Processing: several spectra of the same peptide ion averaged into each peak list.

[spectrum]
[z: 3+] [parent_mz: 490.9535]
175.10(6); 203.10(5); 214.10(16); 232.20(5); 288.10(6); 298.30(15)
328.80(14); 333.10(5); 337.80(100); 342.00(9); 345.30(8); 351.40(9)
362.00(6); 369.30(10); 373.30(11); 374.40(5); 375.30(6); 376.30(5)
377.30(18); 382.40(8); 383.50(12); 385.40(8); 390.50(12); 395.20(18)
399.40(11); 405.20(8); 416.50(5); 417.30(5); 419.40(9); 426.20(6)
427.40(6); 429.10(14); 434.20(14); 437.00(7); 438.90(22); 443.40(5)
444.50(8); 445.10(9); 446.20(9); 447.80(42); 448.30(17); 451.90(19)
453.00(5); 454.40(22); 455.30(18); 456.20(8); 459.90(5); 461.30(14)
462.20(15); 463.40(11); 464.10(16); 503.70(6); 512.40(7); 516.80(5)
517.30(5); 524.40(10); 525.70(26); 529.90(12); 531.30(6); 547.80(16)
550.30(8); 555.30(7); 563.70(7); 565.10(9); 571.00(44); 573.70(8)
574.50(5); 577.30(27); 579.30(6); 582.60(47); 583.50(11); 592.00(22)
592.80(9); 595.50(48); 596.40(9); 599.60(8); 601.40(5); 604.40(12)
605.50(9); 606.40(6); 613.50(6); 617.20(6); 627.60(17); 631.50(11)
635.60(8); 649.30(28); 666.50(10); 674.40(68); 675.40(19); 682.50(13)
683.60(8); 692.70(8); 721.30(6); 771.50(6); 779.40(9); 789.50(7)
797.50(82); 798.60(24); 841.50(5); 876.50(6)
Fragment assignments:
  175.10 y1
  298.30 b5++
  337.80 y6++
  342.00 b6++
  369.30 b3
  377.30 y3
  395.20 y7++
  399.40 b7++
  438.90 y8++ or b8-H2O++
  447.80 b8++
  454.40 a4
  547.80 b10++
  577.30 y5
  595.50 b5
  596.40 b5 isotope
  601.40 y11++
  613.50 b11++
  674.40 y6
  675.40 y6 isotope
  682.50 b6
  789.50 y7
  797.50 b7
  798.60 b7 isotope
  876.50 y8
Best hit: RLVLLSDPVTMAR [0.99]
Modifications: none
Formula: C64H115N19O18S
Monoisotopic mass: 1469.8388 Da
Matched intensity: 43%
Bonds covered: 9 of 12
Source protein: Glucans biosynthesis glucosyltransferase H (mdoH, P62517)
Location: 798-810
Taxon: Escherichia coli
Order taken from the database: R1-L2, V9-T10

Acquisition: The sample originates from Escherichia coli. Frag. method: CID. MS2 resolution: low (0.5 m/z tolerance).